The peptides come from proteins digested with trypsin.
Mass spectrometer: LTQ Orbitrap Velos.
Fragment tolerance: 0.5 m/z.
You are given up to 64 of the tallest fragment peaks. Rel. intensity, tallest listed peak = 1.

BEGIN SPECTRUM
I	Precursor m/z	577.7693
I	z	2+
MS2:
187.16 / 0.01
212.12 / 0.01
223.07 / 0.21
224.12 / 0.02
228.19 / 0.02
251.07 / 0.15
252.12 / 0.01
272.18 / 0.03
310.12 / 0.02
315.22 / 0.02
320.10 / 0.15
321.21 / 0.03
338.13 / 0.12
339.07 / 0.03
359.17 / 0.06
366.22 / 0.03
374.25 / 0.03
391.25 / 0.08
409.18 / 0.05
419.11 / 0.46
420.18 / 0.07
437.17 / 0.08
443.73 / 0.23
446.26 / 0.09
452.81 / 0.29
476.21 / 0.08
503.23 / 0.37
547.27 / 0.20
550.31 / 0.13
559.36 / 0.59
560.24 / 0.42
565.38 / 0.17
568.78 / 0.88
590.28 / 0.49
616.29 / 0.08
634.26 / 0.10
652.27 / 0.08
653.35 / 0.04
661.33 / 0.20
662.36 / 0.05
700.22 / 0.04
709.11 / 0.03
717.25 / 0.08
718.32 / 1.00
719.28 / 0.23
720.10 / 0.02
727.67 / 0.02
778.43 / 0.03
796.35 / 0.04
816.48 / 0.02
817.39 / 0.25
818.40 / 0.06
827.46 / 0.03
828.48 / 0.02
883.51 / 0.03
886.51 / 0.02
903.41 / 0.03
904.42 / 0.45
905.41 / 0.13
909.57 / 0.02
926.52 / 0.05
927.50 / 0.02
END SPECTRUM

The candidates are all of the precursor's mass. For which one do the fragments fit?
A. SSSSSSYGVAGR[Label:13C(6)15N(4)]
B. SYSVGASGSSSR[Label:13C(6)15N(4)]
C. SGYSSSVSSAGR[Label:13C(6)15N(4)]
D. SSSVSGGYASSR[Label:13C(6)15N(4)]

Best fit: B
In terms of matched b and y ions, the counts are 1 for A, 19 for B, 1 for C and 4 for D.

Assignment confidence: confident
Peaks accounted for: 272.18 (y2); 359.17 (y3); 446.26 (y4); 503.23 (y5); 590.28 (y6); 661.33 (y7); 718.32 (y8); 817.39 (y9); 904.42 (y10); 452.81 (y10²⁺); 251.07 (b2); 338.13 (b3); 437.17 (b4); 565.38 (b6); 652.27 (b7); 796.35 (b9); 883.51 (b10); 700.22 (y8-H2O); 886.51 (y10-H2O); 443.73 (y10-H2O²⁺); 320.10 (b3-H2O); 419.11 (b4-H2O); 476.21 (b5-H2O); 547.27 (b6-H2O); 634.26 (b7-H2O); 778.43 (b9-H2O); 223.07 (a2); 310.12 (a3); 568.78 (parent-H2O²⁺); 653.35 (b7 isotope); 662.36 (y7 isotope); 719.28 (y8 isotope); 818.40 (y9 isotope); 905.41 (y10 isotope)